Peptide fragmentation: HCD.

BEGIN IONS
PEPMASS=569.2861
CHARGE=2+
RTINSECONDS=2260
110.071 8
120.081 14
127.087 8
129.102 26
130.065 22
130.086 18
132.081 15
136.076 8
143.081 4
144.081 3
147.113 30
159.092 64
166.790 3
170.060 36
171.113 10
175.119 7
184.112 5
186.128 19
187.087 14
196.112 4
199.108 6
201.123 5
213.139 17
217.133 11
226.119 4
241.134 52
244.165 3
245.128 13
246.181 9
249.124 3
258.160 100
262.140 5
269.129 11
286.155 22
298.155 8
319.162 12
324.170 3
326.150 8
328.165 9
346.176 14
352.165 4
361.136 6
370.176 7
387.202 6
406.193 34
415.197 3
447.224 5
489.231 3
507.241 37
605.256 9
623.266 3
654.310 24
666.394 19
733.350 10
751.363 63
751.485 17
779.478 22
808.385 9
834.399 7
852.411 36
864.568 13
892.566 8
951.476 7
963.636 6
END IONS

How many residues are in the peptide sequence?
Its length is 10 residues.

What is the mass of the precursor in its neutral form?
1136.558 Da, from (m/z − 1.00728) × 2.

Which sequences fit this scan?
WVTPFTSGDK
Confidence: very strong, 99%
Runners-up: n/a

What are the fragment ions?
y1 +K 147.113
y2 +D 262.140
y3 +G 319.162
y4 +S 406.193
y5 +T 507.241
y6 +F 654.310
y7 +P 751.363
y8 +T 852.411
y9 +V 951.476
b2 +WV 286.155
b3 +T 387.202
y1-H2O 129.102
y1-NH3 130.086
y5-H2O 489.231
y7-H2O 733.350
y8-H2O 834.399
a2 258.160
int(TP-CO) 171.113
int(TP) 199.108
int(VT) 201.123
int(PF-CO) 217.133
int(PF) 245.128
int(FT) 249.124
int(TPF-H2O) 328.165
int(TPF) 346.176
int(TSGD) 361.136
int(TPFT) 447.224
int(PFTSGD) 605.256
imm F 120.081
imm W 159.092

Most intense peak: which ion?
The peak at m/z 258.160 belongs to a2, i.e. the first 2 residues (WV), charge 1+, minus CO.

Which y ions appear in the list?
y1, y2, y3, y4, y5, y6, y7, y8 and y9.

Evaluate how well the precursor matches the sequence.
The error is +6.5 ppm, given a calculated m/z of 569.2824.